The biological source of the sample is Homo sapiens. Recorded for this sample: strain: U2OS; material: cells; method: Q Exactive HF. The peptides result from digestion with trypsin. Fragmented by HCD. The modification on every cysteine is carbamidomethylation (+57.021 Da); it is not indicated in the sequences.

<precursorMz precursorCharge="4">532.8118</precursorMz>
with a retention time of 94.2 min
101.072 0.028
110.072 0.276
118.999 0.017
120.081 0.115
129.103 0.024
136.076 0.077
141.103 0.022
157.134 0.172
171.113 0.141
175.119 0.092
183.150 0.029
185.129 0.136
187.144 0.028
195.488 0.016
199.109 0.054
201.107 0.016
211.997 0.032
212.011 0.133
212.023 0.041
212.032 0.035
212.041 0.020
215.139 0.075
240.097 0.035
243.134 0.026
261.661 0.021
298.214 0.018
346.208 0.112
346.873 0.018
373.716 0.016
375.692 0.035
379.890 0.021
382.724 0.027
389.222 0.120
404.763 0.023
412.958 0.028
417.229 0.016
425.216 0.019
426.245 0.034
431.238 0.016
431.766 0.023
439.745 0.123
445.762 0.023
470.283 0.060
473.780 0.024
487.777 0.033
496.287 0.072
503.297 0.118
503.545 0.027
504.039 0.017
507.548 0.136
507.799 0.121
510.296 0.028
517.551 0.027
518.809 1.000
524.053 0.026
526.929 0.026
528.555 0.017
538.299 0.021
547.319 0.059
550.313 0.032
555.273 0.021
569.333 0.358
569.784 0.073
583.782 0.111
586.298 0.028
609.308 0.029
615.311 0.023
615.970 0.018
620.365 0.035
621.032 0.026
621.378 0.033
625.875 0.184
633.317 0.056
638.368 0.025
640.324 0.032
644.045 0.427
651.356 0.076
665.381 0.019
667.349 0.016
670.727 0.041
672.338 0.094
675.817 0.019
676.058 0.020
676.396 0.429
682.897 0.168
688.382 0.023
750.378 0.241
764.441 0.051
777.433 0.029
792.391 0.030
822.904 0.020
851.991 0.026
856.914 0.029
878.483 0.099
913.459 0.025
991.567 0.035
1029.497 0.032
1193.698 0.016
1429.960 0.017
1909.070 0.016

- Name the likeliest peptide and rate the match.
  TPARPQLNLTPMGLPRPIR 99%

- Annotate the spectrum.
  101.072 -> immonium Q; 171.113 -> a2; 175.119 -> y1; 187.144 -> int(LT-CO); 199.109 -> b2; 215.139 -> int(LT); 346.208 -> y9 3+; 373.716 -> b7-H2O 2+; 379.890 -> y10 3+; 382.724 -> b7 2+; 404.763 -> y7 2+; 426.245 -> b4; 431.238 -> b8-NH3 2+; 439.745 -> b8 2+; 470.283 -> y8 2+; 487.777 -> b9-NH3 2+; 496.287 -> b9 2+; 507.548 -> y18 4+; 507.799 -> y18 4+ M+1; 510.296 -> y9-NH3 2+; 518.809 -> y9 2+; 528.555 -> prec-NH3 4+; 538.299 -> b10-NH3 2+; 550.313 -> int(PARPQ); 569.333 -> y10 2+; 620.365 -> y16 3+; 621.378 -> y5-NH3; 625.875 -> y11 2+; 644.045 -> y17 3+; 651.356 -> b6; 676.396 -> y18 3+; 682.897 -> y12 2+; 764.441 -> b7; 851.991 -> y15 2+; 878.483 -> b8; 991.567 -> b9